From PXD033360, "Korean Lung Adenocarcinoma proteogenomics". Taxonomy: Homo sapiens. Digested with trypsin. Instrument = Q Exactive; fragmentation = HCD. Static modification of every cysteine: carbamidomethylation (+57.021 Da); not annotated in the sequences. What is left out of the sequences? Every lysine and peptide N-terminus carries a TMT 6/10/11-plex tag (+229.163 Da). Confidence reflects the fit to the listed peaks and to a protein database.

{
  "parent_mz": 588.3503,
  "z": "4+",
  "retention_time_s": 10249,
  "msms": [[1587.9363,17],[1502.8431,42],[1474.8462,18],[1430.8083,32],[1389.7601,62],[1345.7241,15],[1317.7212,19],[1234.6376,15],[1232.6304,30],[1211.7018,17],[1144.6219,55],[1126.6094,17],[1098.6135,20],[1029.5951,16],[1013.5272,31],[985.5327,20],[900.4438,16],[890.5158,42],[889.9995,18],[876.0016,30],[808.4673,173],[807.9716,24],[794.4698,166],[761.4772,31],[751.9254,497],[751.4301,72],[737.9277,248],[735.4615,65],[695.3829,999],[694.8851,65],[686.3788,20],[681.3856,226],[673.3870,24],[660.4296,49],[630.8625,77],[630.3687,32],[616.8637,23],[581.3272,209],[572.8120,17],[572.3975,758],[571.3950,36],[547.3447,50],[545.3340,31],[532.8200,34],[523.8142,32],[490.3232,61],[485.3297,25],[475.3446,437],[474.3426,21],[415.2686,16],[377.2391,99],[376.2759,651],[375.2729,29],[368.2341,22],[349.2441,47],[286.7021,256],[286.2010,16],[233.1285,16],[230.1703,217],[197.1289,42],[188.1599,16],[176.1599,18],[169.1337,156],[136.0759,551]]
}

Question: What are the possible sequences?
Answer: FLGLTERDVELLYPVK (confident)

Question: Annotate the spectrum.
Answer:
* 376.2759 = y1
* 475.3446 = y2
* 572.3975 = y3
* 286.7021 = y3 2+
* 735.4615 = y4
* 368.2341 = y4 2+
* 377.2391 = b1
* 490.3232 = b2
* 547.3447 = b3
* 660.4296 = b4
* 761.4772 = b5
* 890.5158 = b6
* 523.8142 = b7 2+
* 581.3272 = b8 2+
* 630.8625 = b9 2+
* 1389.7601 = b10
* 695.3829 = b10 2+
* 1502.8431 = b11
* 751.9254 = b11 2+
* 808.4673 = b12 2+
* 889.9995 = b13 2+
* 1029.5951 = b7-NH3
* 1144.6219 = b8-NH3
* 572.8120 = b8-NH3 2+
* 686.3788 = b10-H2O 2+
* 349.2441 = a1
* 1474.8462 = a11
* 169.1337 = internal-PV-CO
* 197.1289 = internal-PV
* 136.0759 = imm(Y)
* 230.1703 = tag ion

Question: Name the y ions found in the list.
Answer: y1, y2, y3 and y4.

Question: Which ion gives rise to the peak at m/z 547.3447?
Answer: That's b3 at m/z 547.3447, in other words the first 3 residues (FLG), charge 1+.